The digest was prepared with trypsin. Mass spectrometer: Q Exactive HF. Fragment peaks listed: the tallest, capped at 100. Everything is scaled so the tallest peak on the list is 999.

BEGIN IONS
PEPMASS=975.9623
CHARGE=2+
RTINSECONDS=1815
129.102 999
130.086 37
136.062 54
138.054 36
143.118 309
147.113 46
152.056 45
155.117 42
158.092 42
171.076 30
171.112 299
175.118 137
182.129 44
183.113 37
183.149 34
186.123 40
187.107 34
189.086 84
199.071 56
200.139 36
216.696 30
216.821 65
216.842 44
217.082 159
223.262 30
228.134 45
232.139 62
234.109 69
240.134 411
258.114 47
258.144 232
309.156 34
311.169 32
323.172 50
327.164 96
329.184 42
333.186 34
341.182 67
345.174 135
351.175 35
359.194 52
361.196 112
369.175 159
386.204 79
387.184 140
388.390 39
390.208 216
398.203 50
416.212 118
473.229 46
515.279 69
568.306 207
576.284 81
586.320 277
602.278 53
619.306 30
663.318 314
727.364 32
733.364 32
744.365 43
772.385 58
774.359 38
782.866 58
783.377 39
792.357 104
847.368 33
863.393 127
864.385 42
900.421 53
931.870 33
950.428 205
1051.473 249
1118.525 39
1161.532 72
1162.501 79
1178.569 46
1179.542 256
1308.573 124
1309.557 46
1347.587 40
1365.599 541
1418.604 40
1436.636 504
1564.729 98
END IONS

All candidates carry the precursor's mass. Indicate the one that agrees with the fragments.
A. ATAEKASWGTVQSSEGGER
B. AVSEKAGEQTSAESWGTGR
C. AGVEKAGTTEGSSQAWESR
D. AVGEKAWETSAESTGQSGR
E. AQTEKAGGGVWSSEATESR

B fits best.

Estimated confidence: 0.99
Peak assignments: 143.118 a2, 158.092 y1-NH3, 171.076 int. TS-H2O, 171.112 b2, 175.118 y1, 187.107 int. VS, 189.086 int. TS, 199.071 int. SE-H2O, 200.139 int. KA, 217.082 int. SE, 232.139 y2, 240.134 b3-H2O, 258.144 b3, 327.164 int. SEK-H2O, 333.186 y3, 345.174 int. SEK, 359.194 a4, 369.175 b4-H2O, 386.204 int. EKAG, 387.184 b4, 390.208 y4, 416.212 int. SEKA, 515.279 b5, 568.306 b6-H2O, 576.284 y5, 586.320 b6, 663.318 y6, 772.385 b8, 774.359 y7-H2O, 782.866 y15++, 792.357 y7, 863.393 y8, 950.428 y9, 1051.473 y10, 1161.532 y11-H2O, 1162.501 y11-NH3, 1179.542 y11, 1308.573 y12, 1347.587 y13-H2O, 1365.599 y13, 1418.604 y14-H2O, 1436.636 y14, 1564.729 y15